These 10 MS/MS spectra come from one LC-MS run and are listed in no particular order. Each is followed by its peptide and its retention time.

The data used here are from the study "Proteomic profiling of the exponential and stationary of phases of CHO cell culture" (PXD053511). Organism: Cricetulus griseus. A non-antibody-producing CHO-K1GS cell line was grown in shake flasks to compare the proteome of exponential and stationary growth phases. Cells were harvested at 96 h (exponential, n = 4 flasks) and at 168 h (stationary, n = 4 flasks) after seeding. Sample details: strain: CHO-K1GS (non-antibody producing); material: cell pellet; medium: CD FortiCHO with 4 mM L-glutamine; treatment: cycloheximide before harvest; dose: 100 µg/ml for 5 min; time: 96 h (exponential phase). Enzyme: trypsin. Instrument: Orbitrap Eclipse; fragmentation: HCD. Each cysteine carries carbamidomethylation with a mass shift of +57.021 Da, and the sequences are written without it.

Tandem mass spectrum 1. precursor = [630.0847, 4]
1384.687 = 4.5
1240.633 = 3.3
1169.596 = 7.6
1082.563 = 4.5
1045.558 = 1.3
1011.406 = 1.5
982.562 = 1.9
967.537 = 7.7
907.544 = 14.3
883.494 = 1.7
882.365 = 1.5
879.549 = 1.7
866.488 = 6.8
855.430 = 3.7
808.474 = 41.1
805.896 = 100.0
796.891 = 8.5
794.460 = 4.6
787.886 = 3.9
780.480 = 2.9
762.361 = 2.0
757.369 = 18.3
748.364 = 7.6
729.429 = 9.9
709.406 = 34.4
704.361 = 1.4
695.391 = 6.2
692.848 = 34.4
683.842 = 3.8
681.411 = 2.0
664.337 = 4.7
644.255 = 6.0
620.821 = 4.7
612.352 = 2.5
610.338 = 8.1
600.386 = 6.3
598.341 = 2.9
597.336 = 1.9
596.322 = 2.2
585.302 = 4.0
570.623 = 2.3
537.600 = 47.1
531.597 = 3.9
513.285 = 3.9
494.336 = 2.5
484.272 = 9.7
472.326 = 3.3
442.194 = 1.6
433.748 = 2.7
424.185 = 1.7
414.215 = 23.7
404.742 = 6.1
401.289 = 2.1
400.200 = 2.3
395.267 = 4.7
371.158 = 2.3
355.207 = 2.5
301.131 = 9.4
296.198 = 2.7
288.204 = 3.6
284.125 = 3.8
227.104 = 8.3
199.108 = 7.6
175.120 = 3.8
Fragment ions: y1+ (175.120); y2+ (288.204); y3+ (401.289); y4+ (472.326); y5+ (600.386); y6+ (729.429); y7+ (866.488); y7++ (433.748); y8+ (967.537); y8++ (484.272); y9+ (1082.563); y10+ (1169.596); y10++ (585.302); y11+ (1240.633); y11++ (620.821); y12++ (664.337); y13+ (1384.687); y13++ (692.848); y14++ (757.369); y15++ (805.896); y15+++ (537.600); y16++ (855.430); y16+++ (570.623); b2+ (301.131); b3+ (414.215); b5+ (610.338); b6+ (709.406); b6++ (355.207); b7+ (808.474); b7++ (404.742); b8+ (907.544); y13-H2O++ (683.842); y14-H2O++ (748.364); y15-H2O++ (796.891); a6+ (681.411); a7+ (780.480); a8+ (879.549); int(PE-CO) (199.108); int(PE) (227.104); int(PEG) (284.125); int(PVV) (296.198); int(PEGS) (371.158); int(PVVV) (395.267); int(PEGSA) (442.194); int(PVVVV) (494.336)
Matches:
- YHIPVVVVPEGSASDTHEQAILR, probability 0.99
tR = 65.7 min

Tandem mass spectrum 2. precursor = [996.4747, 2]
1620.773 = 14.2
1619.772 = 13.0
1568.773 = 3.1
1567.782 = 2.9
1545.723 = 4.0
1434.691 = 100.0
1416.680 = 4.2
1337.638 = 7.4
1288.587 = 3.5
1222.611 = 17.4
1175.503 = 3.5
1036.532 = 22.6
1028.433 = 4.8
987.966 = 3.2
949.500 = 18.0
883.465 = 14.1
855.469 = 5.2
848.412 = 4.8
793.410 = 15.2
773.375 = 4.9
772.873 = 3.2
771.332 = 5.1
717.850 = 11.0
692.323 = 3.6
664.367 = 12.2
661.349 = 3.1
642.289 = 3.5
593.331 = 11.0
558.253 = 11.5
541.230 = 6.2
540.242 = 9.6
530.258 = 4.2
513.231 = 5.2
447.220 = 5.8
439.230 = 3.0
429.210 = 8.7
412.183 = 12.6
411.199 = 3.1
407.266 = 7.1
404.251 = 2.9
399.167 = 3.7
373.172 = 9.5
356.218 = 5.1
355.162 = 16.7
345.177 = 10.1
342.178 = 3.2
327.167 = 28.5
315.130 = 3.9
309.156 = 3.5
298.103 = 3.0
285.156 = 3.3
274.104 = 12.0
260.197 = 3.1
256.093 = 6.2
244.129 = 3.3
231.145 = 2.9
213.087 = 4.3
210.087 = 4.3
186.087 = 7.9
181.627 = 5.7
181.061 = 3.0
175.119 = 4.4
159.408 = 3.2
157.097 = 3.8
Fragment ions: y2+ (260.197); y3+ (407.266); y5+ (593.331); y6+ (664.367); y7+ (793.410); y9+ (949.500); y10+ (1036.532); y11+ (1222.611); y12+ (1337.638); y13+ (1434.691); y13++ (717.850); y15+ (1619.772); b3+ (274.104); b4+ (373.172); b6+ (558.253); y13-H2O+ (1416.680); y14-NH3+ (1545.723); y14-H2O++ (772.873); b3-H2O+ (256.093); b4-H2O+ (355.162); b5-H2O+ (412.183); b6-H2O+ (540.242); b6-NH3+ (541.230); a4+ (345.177); a6+ (530.258); parent-NH3++ (987.966); int(GV) (157.097); int(GQ) (186.087); int(PD) (213.087); int(SGV) (244.129); int(VGQ) (285.156); int(GVGQ) (342.178); int(PDW) (399.167); int(PDWSGV) (642.289); y14-H2O++ M+1 (773.375); y15+ M+1 (1620.773)
Matches:
- ESGVGQPDWSGVEAGEFLK, probability 0.99
tR = 84.8 min

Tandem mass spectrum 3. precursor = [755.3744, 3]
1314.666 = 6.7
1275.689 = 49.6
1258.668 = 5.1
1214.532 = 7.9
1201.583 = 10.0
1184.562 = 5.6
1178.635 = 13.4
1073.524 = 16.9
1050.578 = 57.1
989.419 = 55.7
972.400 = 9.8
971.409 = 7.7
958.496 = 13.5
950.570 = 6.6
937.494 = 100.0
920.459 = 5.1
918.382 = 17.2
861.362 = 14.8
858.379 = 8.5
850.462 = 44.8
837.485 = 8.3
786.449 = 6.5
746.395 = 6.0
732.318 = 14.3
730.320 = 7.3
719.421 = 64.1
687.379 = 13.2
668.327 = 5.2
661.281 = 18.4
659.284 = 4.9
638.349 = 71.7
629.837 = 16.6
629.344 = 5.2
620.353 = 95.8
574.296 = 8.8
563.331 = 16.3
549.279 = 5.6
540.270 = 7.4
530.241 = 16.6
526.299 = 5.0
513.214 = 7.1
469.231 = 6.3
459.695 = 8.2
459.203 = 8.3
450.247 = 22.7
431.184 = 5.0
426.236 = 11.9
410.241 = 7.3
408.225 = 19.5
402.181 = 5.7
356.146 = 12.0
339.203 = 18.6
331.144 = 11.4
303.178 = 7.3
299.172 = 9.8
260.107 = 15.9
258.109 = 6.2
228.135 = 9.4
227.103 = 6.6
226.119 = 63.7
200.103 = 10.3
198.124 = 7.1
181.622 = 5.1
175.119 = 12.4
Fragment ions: y1+ (175.119); y2+ (303.178); y3+ (450.247); y4+ (563.331); y5+ (620.353); y6+ (719.421); y7+ (850.462); y8+ (937.494); y9+ (1050.578); y10+ (1178.635); y11+ (1275.689); y11++ (638.349); b2+ (260.107); b3+ (331.144); b4+ (459.203); b5+ (530.241); b6+ (661.281); b7+ (732.318); b8+ (861.362); b9+ (918.382); b10+ (989.419); b12+ (1214.532); y8-NH3+ (920.459); y11-NH3+ (1258.668); y11-H2O++ (629.344); y11-NH3++ (629.837); b5-NH3+ (513.214); b10-H2O+ (971.409); b10-NH3+ (972.400); int(PQ-CO) (198.124); int(QA) (200.103); int(PQ) (226.119); int(AEG) (258.109); int(PQL) (339.203); int(AQAM) (402.181); int(APQL) (410.241); int(PQLS) (426.236)
Matches:
- MQAQAMAEGAPQLSMVGLFQR, probability 0.99
Apparently also in the isolation window: VQAVQPTLILQDGDVINLGDR, 3+, precursor 755.41. Ions: b2+ (228.135); b3+ (299.172); b5+ (526.299); y5+ (574.296); y6+ (687.379); y7+ (786.449); b8+ (837.485); b9+ (950.570); y9+ (958.496); y10+ (1073.524); y11+ (1201.583); y12+ (1314.666)
tR = 94.6 min

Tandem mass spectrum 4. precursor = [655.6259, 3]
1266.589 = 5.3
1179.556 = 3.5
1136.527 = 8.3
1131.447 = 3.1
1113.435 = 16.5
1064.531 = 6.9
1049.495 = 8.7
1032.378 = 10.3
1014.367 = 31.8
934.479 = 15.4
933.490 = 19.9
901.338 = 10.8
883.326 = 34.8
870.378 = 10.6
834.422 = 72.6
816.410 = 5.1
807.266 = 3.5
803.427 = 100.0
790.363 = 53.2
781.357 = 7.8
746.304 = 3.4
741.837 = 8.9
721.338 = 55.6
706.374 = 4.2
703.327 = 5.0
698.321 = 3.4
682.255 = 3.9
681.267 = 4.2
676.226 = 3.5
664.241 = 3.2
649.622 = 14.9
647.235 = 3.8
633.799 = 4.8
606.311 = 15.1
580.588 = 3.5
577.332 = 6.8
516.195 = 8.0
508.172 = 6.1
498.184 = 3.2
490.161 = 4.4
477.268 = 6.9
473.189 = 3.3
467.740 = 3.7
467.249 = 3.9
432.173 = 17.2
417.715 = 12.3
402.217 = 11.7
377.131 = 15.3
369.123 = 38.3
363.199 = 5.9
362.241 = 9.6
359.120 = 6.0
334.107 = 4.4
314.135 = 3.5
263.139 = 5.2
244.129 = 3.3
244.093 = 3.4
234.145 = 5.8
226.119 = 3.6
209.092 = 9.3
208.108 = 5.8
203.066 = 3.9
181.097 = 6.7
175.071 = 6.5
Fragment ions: y2+ (234.145); y3+ (362.241); y4+ (477.268); y5+ (606.311); y6+ (721.338); y7+ (834.422); y7++ (417.715); y8+ (933.490); y8++ (467.249); y9+ (1064.531); y10+ (1179.556); y11+ (1266.589); y11++ (633.799); y12++ (698.321); y13++ (741.837); y14++ (790.363); y15++ (870.378); y15+++ (580.588); b2+ (226.119); b8+ (901.338); b9+ (1032.378); b10+ (1131.447); y6-H2O+ (703.327); y7-H2O+ (816.410); y14-H2O++ (781.357); b2-H2O+ (208.108); b2-NH3+ (209.092); b3-NH3+ (369.123); b6-H2O+ (681.267); b6-NH3+ (682.255); b8-H2O+ (883.326); b9-H2O+ (1014.367); b10-H2O+ (1113.435); parent-H2O+++ (649.622); int(SD) (203.066); int(DK) (244.129); int(PSE) (314.135); int(SDM) (334.107); int(IDED) (473.189); int(PSESD) (516.195); int(PSESDM) (647.235)
Matches:
- QPCPSESDMVIDEDKSK, probability 0.99
Apparently also in the isolation window: SSSDMPETITSR, 2+, precursor 655.80. Ions: b2+ (175.071); y3+ (363.199); b4+ (377.131); b5+ (508.172); y5+ (577.332); y6+ (706.374); y7+ (803.427); y9+ (1049.495); y10+ (1136.527)
tR = 36.5 min

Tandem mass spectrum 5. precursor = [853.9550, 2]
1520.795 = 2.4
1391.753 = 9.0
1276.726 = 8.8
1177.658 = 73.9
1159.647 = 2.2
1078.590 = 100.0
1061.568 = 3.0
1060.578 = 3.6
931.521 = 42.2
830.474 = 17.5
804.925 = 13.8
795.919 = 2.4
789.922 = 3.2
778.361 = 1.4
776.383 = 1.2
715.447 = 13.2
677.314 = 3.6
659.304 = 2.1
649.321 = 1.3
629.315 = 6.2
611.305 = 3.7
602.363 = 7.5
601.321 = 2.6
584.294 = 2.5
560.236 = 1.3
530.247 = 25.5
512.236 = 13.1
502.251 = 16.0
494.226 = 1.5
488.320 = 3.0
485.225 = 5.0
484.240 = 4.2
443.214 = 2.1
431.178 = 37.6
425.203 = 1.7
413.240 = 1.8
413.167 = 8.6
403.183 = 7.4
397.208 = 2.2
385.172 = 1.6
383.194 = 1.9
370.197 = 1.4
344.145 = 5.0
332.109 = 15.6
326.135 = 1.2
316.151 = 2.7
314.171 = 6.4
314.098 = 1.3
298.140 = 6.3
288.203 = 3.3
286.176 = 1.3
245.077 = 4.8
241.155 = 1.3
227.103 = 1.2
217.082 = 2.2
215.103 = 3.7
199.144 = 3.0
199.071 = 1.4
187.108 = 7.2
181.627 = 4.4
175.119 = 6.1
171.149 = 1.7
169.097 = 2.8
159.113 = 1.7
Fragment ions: y1+ (175.119); y2+ (288.203); y4+ (488.320); y5+ (602.363); y6+ (715.447); y7+ (830.474); y8+ (931.521); y9+ (1078.590); y10+ (1177.658); y11+ (1276.726); y12+ (1391.753); y13+ (1520.795); b2+ (187.108); b3+ (316.151); b4+ (431.178); b5+ (530.247); b6+ (629.315); b7+ (776.383); y9-H2O+ (1060.578); y9-NH3+ (1061.568); y10-H2O+ (1159.647); b2-H2O+ (169.097); b3-H2O+ (298.140); b4-H2O+ (413.167); b5-H2O+ (512.236); b6-H2O+ (611.305); a2+ (159.113); a4+ (403.183); a5+ (502.251); a6+ (601.321); int(VV-CO) (171.149); int(SE-H2O) (199.071); int(VV) (199.144); int(DV) (215.103); int(SE) (217.082); int(ED) (245.077); int(SED-H2O) (314.098); int(DVV) (314.171); int(EDV-H2O) (326.135); int(SED) (332.109); int(EDV) (344.145); int(EDVV) (443.214)
Matches:
- VSEDVVFTDINSILR, probability 0.99
tR = 103.0 min

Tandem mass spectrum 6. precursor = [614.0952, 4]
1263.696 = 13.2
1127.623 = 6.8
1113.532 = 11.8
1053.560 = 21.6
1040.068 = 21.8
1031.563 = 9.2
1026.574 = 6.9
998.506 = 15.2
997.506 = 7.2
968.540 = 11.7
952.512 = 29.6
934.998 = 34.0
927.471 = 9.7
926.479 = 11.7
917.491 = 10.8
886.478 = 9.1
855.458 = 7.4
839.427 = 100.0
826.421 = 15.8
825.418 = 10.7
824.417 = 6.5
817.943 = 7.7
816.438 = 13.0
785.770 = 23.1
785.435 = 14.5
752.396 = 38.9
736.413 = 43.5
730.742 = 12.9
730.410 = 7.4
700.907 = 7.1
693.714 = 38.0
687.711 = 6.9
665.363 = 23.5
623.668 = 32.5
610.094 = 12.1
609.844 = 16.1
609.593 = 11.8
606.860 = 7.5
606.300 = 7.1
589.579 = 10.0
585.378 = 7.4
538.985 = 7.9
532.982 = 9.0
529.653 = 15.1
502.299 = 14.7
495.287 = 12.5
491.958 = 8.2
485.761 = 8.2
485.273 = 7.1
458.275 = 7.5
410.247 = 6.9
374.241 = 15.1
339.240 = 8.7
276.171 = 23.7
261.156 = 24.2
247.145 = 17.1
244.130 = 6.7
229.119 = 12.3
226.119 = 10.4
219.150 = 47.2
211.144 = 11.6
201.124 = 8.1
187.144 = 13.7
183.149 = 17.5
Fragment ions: y2+ (261.156); y3+ (374.241); y4+ (502.299); y5+ (665.363); y6+ (752.396); y7+ (839.427); y8+ (952.512); y9+ (1053.560); y11+ (1263.696); y14++ (817.943); y15++ (886.478); y16++ (934.998); y16+++ (623.668); y18++ (1040.068); y18+++ (693.714); y19+++ (736.413); y20+++ (785.435); b2+ (247.145); b5+ (585.378); b7++ (410.247); b12++ (700.907); b14+++ (538.985); y2-NH3+ (244.130); y4-NH3+ (485.273); y16-NH3++ (926.479); b18-H2O++ (1031.563); a2+ (219.150); parent-H2O++++ (609.593); parent-NH3++++ (609.844); int(PL-CO) (183.149); int(LS) (201.124); int(PL) (211.144); int(FK) (276.171); int(KPL) (339.240); int(PHENK) (606.300); parent-NH3++++ M+1 (610.094); y20+++ M+1 (785.770)
Matches:
- VFKPLPHENKPLTLSSYQINK, probability 0.99
tR = 49.5 min

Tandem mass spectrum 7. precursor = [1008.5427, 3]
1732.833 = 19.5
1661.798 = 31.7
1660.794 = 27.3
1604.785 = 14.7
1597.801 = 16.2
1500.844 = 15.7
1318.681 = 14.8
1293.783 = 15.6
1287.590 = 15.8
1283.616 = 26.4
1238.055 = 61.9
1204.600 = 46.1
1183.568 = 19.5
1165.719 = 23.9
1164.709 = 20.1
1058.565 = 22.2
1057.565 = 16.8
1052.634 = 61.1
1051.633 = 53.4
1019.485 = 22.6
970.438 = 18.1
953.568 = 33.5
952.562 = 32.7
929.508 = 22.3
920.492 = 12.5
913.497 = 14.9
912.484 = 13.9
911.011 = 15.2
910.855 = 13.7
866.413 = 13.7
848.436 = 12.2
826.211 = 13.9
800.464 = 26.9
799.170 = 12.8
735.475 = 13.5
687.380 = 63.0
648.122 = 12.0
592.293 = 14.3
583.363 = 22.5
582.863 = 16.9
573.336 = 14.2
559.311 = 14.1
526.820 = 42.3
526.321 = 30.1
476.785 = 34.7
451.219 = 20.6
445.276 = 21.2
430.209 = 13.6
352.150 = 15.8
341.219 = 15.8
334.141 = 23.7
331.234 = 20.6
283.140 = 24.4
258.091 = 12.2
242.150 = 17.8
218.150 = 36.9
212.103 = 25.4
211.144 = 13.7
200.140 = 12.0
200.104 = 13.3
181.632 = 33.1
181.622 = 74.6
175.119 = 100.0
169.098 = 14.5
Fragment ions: y2+ (218.150); y3+ (331.234); y4+ (445.276); y5+ (573.336); y6+ (687.380); y7+ (800.464); y8+ (929.508); y9+ (1057.565); y10+ (1204.600); y15+ (1660.794); b2+ (212.103); b3+ (283.140); b4+ (430.209); b9+ (952.562); b9++ (476.785); b10+ (1051.633); b10++ (526.321); b11+ (1164.709); b11++ (582.863); y2-H2O+ (200.140); y8-NH3+ (912.484); int(VIQ) (341.219); b11++ M+1 (583.363); b9+ M+1 (953.568); b10+ M+1 (1052.634); y9+ M+1 (1058.565); b11+ M+1 (1165.719); y15+ M+1 (1661.798)
Matches:
- NPAFKPILAVIQAGGDNLM(+15.99)QEINQNLAK, probability 0.99
tR = 105.9 min

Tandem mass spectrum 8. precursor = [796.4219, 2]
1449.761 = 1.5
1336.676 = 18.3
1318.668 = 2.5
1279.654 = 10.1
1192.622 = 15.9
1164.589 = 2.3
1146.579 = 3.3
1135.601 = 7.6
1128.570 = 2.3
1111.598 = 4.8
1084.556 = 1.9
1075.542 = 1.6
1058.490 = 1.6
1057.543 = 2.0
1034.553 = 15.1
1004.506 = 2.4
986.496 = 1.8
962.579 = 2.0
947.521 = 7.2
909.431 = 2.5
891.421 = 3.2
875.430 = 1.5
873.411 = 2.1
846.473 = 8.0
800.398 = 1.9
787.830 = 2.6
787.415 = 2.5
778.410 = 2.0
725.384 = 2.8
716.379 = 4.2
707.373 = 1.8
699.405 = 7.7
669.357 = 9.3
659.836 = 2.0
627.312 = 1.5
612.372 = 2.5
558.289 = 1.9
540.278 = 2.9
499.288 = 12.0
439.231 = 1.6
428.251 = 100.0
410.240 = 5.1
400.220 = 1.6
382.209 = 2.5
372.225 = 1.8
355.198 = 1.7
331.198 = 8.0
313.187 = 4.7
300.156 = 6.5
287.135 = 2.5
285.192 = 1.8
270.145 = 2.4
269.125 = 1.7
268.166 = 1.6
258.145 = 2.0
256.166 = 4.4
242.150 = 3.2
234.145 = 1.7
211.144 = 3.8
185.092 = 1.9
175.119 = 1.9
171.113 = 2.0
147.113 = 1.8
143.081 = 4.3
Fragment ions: y1+ (147.113); y2+ (234.145); y3+ (331.198); y4+ (428.251); y5+ (499.288); y6+ (612.372); y7+ (699.405); y8+ (846.473); y9+ (947.521); y10+ (1034.553); y11+ (1135.601); y12+ (1192.622); y13+ (1279.654); y14+ (1336.676); y15+ (1449.761); y15++ (725.384); b2+ (143.081); b3+ (256.166); b4+ (313.187); b5+ (400.220); b7+ (558.289); b13+ (1164.589); y4-H2O+ (410.240); y14-H2O+ (1318.668); y14-H2O++ (659.836); y15-H2O++ (716.379); b5-H2O+ (382.209); b6-H2O+ (439.231); b7-H2O+ (540.278); b8-H2O+ (627.312); b10-H2O+ (875.430); b12-H2O+ (1075.542); b13-H2O+ (1146.579); a4+ (285.192); a5+ (372.225); parent-H2O++ (787.415); int(LG) (171.113); int(PS) (185.092); int(ALG) (242.150); int(LGS) (258.145)
Matches:
- AALGSGTSTFSLAPPSK, probability 0.99
Apparently also in the isolation window: GKGHLLLAATPGLVEEMPPAQEK, 3+, precursor 796.10. Ions: y6+ (669.357); y7+ (800.398); b10+ (962.579); y9+ (1058.490)
tR = 62.8 min

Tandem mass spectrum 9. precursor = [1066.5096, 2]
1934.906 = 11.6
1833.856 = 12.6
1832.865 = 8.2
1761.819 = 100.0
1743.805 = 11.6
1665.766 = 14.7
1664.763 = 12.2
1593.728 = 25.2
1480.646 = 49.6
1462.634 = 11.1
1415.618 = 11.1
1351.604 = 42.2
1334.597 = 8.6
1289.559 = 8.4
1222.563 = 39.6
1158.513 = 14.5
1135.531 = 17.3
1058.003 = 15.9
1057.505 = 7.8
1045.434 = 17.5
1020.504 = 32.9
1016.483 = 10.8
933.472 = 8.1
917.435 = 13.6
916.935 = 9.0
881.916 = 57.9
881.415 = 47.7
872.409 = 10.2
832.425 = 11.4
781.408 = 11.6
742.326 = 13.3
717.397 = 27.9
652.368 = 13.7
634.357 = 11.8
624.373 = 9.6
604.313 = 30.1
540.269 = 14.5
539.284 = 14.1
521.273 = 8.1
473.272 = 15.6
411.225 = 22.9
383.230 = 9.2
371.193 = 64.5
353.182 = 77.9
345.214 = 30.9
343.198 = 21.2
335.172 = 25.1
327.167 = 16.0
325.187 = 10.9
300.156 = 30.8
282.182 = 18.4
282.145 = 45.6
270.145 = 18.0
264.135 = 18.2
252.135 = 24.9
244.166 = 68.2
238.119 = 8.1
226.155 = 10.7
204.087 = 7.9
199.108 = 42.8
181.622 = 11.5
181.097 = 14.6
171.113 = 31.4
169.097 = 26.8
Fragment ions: y2+ (244.166); y3+ (345.214); y4+ (473.272); y5+ (604.313); y6+ (717.397); y7+ (832.425); y8+ (933.472); y9+ (1020.504); y10+ (1135.531); y11+ (1222.563); y12+ (1351.604); y13+ (1480.646); y14+ (1593.728); y15+ (1664.763); y16+ (1761.819); y16++ (881.415); y17+ (1832.865); y17++ (916.935); b2+ (199.108); b3+ (300.156); b4+ (371.193); b6+ (539.284); b7+ (652.368); b8+ (781.408); b14+ (1415.618); y2-H2O+ (226.155); y13-H2O+ (1462.634); y16-H2O+ (1743.805); y16-H2O++ (872.409); b2-H2O+ (181.097); b3-H2O+ (282.145); b4-H2O+ (353.182); b6-H2O+ (521.273); b7-H2O+ (634.357); a2+ (171.113); a4+ (343.198); a7+ (624.373); parent-H2O++ (1057.505); parent-NH3++ (1058.003); int(AP) (169.097); int(PTA-H2O) (252.135); int(PTA) (270.145); int(PAL) (282.182); int(QTP) (327.167); int(PALE) (411.225); int(PALEE) (540.269); y16++ M+1 (881.916); y17++ M+1 (917.435); y15+ M+1 (1665.766); y17+ M+1 (1833.856)
Matches:
- TPTAPALEESDSTDIMQTPK, probability 0.99
tR = 64.0 min

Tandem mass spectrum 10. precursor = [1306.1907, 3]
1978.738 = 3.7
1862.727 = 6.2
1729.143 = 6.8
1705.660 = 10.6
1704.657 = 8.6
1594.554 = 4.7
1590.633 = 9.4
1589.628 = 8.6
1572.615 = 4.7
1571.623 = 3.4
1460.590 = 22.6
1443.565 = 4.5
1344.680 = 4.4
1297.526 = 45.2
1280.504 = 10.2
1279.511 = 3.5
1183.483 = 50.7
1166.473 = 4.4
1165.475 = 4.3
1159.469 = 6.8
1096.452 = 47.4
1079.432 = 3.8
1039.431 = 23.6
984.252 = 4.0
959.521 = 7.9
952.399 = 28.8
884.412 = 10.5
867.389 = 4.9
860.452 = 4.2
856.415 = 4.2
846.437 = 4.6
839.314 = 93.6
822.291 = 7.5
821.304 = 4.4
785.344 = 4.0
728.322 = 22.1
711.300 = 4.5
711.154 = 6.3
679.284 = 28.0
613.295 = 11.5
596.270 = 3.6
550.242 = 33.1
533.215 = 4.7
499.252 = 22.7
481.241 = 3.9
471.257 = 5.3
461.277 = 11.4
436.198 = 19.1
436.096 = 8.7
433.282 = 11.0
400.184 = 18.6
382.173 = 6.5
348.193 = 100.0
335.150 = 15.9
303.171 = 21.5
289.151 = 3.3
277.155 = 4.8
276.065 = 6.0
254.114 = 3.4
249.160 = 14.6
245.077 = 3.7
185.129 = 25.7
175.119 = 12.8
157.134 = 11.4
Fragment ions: y1+ (175.119); y2+ (335.150); y3+ (436.198); y4+ (550.242); y5+ (679.284); y6+ (839.314); y7+ (952.399); y8+ (1039.431); y9+ (1096.452); y10+ (1183.483); y11+ (1297.526); y12+ (1460.590); y13+ (1589.628); y14+ (1704.657); y16+ (1862.727); b2+ (185.129); b3+ (348.193); b4+ (461.277); b8+ (860.452); b9+ (959.521); b13+ (1344.680); y4-NH3+ (533.215); y6-H2O+ (821.304); y6-NH3+ (822.291); y9-NH3+ (1079.432); y10-H2O+ (1165.475); y11-H2O+ (1279.511); y11-NH3+ (1280.504); y12-NH3+ (1443.565); y13-H2O+ (1571.623); y13-NH3+ (1572.615); a2+ (157.134); a4+ (433.282); int(DE) (245.077); int(LY-CO) (249.160); int(CD) (276.065); int(LY) (277.155); int(PSSQ) (400.184); int(CDC) (436.096); int(PSSQV) (499.252); int(PSSQVN) (613.295); y10-H2O+ M+1 (1166.473); y13+ M+1 (1590.633); y14+ M+1 (1705.660)
Matches:
- ALYIPSSQVNDGVCDCCDGTDEYNSGSICENTCR, probability 0.99
tR = 72.2 min